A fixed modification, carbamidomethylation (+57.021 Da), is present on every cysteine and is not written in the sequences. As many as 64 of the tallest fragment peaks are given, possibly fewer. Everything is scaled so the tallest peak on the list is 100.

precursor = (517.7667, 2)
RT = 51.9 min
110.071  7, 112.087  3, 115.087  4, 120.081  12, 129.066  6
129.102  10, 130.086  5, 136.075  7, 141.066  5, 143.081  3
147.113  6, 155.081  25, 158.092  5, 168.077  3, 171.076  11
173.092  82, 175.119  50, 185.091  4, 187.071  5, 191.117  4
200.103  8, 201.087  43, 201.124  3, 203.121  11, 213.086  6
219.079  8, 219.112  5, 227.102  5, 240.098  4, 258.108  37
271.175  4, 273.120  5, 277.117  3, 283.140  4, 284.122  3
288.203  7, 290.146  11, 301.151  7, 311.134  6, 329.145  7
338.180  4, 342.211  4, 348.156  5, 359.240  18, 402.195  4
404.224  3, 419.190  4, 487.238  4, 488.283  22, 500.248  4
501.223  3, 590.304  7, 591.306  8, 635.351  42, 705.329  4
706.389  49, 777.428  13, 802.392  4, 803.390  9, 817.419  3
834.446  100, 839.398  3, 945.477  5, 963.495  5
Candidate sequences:
1. AEGAAFEALR (prob. 99%)
PTMs: none | Elemental formula: C45H71N13O15 | Theoretical neutral mass: 1033.5193 Da | Cleavages seen: 9 of 9 | Species: Cupriavidus metallidurans | Order not fixed by the main ion series: none
Peak annotations: 112.087: imm(R-NH3), 115.087: internal AA-CO, 120.081: imm(F), 129.066: internal GA, 143.081: internal AA, 158.092: y1-NH3, 173.092: a2, 175.119: y1, 187.071: internal EG, 191.117: internal AF-CO, 200.103: internal GAA, 201.087: b2, 219.112: internal AF, 240.098: b3-H2O, 258.108: b3, 271.175: y2-NH3, 277.117: internal FE, 288.203: y2, 301.151: a4, 311.134: b4-H2O, 329.145: b4, 342.211: y3-NH3, 348.156: internal AFE, 359.240: y3, 419.190: internal AAFE, 488.283: y4, 635.351: y5, 706.389: y6, 777.428: y7, 817.419: y8-NH3, 834.446: y8, 945.477: y9-H2O, 963.495: y9

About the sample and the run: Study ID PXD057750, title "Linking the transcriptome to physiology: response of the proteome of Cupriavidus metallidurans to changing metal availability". The sample was prepared from Cupriavidus metallidurans CH34. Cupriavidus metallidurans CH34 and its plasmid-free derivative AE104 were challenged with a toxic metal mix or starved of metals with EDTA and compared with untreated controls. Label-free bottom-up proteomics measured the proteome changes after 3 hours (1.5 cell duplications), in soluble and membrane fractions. Conditions of this sample: medium: Tris-buffered mineral salt medium with sodium gluconate. Protease for the digest: trypsin. The peptide ions were fragmented by HCD; the mass spectrometer was Orbitrap Exploris 480.